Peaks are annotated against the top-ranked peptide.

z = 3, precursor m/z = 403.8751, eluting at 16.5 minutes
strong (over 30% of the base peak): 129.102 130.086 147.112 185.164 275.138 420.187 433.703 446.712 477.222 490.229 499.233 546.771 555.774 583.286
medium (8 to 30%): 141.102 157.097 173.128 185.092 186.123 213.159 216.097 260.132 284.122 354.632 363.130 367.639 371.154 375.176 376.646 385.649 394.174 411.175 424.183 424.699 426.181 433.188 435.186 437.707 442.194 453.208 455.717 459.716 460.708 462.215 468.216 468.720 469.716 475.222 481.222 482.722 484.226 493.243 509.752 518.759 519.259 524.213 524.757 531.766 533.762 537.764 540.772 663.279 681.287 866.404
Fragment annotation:
129.102: y1-H2O
130.086: y1-NH3
147.112: y1
185.164: a2
213.159: b2
375.176: b7++
446.712: y8-H2O++
455.717: y8++
482.722: b9++
490.229: y9-H2O++
499.233: y9++
546.771: y10-H2O++
555.774: y10++
Shortlist: {"VLSPADKTNVK plus a calcium ion in place of two protons (+37.947 Da), site not determined": "90%"}
From protein: Hemoglobin subunit alpha (HBA1, P69905)
Location: 2-12
Observed mass: 1208.603 Da

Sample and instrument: The study covers Mycobacterium tuberculosis and Homo sapiens. The sample: material: blood plasma; extract: FASP tryptic digest. The peptides come from proteins digested with trypsin. Fragmentation by HCD; spectra measured on Q Exactive.